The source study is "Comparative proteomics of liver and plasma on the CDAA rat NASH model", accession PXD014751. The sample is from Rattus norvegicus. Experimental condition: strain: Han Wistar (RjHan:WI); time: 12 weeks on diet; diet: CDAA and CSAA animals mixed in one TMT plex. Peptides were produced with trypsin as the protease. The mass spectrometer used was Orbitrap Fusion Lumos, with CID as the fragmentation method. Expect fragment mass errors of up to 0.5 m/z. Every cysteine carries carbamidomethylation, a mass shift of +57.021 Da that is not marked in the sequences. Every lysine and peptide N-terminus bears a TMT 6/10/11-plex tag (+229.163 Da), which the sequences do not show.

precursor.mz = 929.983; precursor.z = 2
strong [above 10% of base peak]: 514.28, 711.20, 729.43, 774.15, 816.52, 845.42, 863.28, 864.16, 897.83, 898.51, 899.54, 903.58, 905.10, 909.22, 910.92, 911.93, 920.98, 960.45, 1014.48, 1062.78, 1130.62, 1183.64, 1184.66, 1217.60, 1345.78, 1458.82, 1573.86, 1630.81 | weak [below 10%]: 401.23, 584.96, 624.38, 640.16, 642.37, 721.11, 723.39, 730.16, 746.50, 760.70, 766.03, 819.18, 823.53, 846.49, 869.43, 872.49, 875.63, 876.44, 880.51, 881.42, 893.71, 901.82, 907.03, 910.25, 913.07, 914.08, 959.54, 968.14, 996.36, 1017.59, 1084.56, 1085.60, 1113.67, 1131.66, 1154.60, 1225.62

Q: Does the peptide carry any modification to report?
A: None.

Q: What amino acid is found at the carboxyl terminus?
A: L/I (leucine or isoleucine).

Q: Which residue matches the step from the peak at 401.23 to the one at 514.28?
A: gap=113.05; residue=leucine or isoleucine (L/I); residue mass=113.08

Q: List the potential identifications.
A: GTTQEVDGLSQIDGPL (confidence 99%)

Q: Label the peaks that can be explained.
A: 401.23 (y4); 514.28 (y5); 642.37 (y6); 729.43 (y7); 899.54 (y9); 1014.48 (y10); 746.50 (b5); 845.42 (b6); 960.45 (b7); 1017.59 (b8); 1130.62 (b9); 1217.60 (b10); 1345.78 (b11); 1458.82 (b12); 1573.86 (b13); 1630.81 (b14); 624.38 (y6-H2O); 881.42 (y9-H2O); 1225.62 (y12-NH3); 920.98 (precursor-H2O(2+)); 846.49 (b6 isotope); 1131.66 (b9 isotope)

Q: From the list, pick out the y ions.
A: y4, y5, y6, y7, y9 and y10.

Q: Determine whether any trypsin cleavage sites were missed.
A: Missed cleavages: none.